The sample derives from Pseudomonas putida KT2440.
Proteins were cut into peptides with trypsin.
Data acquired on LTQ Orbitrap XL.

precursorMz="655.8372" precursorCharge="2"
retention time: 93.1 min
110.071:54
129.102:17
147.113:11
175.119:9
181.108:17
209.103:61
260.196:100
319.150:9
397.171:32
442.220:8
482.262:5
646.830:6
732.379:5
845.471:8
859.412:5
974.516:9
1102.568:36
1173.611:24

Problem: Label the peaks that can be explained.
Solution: 175.119: y1 +R; 732.379: y6; 845.471: y7 +L; 974.516: y8 +E; 1102.568: y9 +Q; 1173.611: y10 +A; 209.103: b2 +HA; 319.150: b3-H2O; 181.108: a2; 646.830: precursor-H2O 2+; 110.071: immonium H

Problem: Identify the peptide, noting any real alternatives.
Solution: HAQELVESLER
Match confidence: very strong

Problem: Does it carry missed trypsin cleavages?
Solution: None.